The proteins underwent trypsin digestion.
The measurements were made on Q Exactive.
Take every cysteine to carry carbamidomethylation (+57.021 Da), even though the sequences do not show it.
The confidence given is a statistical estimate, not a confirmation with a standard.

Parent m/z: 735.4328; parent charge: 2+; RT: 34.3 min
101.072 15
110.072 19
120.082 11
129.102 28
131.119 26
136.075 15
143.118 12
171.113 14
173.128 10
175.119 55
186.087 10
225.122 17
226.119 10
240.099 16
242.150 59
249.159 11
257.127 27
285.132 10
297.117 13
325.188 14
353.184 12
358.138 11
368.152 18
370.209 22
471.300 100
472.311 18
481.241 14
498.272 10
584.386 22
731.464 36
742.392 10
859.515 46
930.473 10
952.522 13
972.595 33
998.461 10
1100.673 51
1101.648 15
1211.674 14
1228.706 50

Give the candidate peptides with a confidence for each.
IQQGALQFIPAKR
Confidence: 99%

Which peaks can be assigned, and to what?
immonium Q	101.07
immonium F	120.08
y1	175.12
QG internal	186.09
b2-NH3	225.12
b2	242.15
QQ internal	257.13
b3-NH3	353.18
b3	370.21
y4	471.30
b5-NH3	481.24
b5	498.27
y5	584.39
y6	731.46
y7	859.52
y8	972.60
y10	1100.67
y11-NH3	1211.67
y11	1228.71

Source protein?
3-oxoacyl-[acyl-carrier-protein] reductase MabA (mabA, P9WGT3), residues 198 to 210.

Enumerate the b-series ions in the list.
b2, b3 and b5.

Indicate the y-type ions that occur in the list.
y1, y4, y5, y6, y7, y8, y10 and y11.

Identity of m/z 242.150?
The signal at m/z 242.150 is annotated b2: the first 2 residues (IQ), charge 1+.